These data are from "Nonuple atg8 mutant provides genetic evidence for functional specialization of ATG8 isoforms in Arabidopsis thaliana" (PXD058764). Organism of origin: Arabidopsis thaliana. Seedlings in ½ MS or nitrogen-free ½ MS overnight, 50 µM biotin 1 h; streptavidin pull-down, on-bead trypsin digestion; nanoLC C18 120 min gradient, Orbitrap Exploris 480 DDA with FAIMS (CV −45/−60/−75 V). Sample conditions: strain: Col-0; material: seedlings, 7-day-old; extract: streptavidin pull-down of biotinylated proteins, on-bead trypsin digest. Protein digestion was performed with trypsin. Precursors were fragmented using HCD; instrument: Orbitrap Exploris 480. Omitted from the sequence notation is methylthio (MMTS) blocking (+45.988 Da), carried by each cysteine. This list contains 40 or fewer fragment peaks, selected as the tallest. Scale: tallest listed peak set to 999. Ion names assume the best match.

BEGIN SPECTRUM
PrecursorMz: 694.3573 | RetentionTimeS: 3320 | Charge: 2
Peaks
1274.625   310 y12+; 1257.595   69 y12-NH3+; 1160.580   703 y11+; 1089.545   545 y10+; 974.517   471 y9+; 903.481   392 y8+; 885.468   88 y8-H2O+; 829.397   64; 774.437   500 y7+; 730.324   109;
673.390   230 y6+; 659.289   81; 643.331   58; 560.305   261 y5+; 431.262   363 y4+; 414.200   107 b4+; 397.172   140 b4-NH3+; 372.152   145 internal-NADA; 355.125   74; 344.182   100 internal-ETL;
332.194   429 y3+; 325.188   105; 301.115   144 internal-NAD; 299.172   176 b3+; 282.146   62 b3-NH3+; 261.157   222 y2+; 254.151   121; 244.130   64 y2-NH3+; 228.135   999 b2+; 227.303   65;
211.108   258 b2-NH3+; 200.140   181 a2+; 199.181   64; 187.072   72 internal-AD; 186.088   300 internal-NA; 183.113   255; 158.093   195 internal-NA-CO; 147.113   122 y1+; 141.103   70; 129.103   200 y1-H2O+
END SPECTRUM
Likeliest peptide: INADAETLEVANK (99%)
Modified residues: none
Molecular formula: C58H98N16O23
Monoisotopic mass: 1386.6991 Da
Explained intensity: 88%
Bonds covered: 12 of 12
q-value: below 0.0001
Precursor neutral mass: 1386.700 Da